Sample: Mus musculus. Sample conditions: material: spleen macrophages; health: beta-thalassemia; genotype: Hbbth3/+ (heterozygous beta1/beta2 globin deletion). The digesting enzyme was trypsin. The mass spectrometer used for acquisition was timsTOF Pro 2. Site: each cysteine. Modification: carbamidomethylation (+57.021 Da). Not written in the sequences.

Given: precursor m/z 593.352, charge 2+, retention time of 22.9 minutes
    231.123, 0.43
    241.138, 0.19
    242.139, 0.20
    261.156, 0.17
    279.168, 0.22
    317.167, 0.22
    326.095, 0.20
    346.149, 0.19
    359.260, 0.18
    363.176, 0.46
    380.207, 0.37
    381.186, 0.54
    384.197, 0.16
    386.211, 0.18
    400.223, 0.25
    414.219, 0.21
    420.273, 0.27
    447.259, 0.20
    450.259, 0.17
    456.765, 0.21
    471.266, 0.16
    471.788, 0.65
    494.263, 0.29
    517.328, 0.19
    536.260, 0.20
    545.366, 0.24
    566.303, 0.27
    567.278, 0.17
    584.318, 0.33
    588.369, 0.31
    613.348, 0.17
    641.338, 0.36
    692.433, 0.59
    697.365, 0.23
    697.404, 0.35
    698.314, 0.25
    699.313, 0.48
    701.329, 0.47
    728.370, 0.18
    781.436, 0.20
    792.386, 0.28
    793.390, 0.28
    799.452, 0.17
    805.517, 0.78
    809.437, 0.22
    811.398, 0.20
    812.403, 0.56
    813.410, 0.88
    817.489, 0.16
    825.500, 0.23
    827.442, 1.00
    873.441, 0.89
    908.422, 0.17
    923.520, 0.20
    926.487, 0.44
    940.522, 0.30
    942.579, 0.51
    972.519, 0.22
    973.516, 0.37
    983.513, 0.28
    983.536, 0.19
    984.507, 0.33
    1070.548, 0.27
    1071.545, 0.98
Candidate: DKHLFSVLVK [very strong]
Mods: none
Backbone bonds with an ion: 7 of 9
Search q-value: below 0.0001
Species: Mus musculus
Precursor neutral mass: 1184.689 Da
Order not fixed by the main ion series: D1-K2, V9-K10
Peak labels:
| m/z | ion |
|---|---|
| 359.26 | y3 |
| 363.18 | b3-H2O |
| 381.19 | b3 |
| 414.22 | b7^2 |
| 447.26 | LFSV internal |
| 471.79 | y8^2 |
| 494.26 | b4 |
| 545.37 | y5 |
| 641.34 | b5 |
| 692.43 | y6 |
| 728.37 | b6 |
| 805.52 | y7 |
| 809.44 | b7-H2O |
| 827.44 | b7 |
| 940.52 | b8 |
| 942.58 | y8 |